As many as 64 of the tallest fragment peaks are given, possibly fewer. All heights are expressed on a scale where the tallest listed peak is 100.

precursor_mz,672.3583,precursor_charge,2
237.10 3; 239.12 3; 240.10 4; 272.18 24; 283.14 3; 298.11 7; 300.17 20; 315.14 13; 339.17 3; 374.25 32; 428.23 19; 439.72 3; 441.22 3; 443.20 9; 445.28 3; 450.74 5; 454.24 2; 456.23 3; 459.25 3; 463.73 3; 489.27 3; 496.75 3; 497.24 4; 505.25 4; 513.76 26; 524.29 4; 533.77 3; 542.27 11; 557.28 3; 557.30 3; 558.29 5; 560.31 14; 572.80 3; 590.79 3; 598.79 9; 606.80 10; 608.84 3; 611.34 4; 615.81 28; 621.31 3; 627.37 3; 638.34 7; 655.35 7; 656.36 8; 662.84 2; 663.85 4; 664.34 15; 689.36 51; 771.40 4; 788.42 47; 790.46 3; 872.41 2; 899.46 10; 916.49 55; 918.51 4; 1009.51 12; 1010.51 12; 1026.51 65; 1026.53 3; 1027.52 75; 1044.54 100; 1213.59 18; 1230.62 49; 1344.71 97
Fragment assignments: y3 +KAR = 374.25; y4 +D = 489.27; y5 +A = 560.31; y6 +E = 689.36; y7 +V = 788.42; y8 +Q = 916.49; y9 +Q = 1044.54; y10 +W = 1230.62; y10^2 = 615.81; b2 +IW = 300.17; b3 +Q = 428.23; b5 +QV = 655.35; y7-NH3 = 771.40; y9-H2O = 1026.53; y9-NH3 = 1027.52; y10-NH3 = 1213.59; a2 = 272.18; int. WQ = 315.14; int. WQQ = 443.20; int. WQQV = 542.27
Ranking:
1) IWQQVEADKAR	99%
Modified residues: none
Formula: C59H94N18O18
Monoisotopic mass: 1342.6993 Da
Error: +2.0 ppm
Matched intensity: 60%
Backbone bonds with an ion: 8 of 10
Species: Caulobacter vibrioides

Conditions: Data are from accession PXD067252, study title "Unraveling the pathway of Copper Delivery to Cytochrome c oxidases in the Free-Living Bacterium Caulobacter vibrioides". Derived from Caulobacter vibrioides NA1000. Sample details: strain: NA1000; material: whole cells. The protein sample was treated with trypsin for digestion. For these measurements the instrument was timsTOF Pro.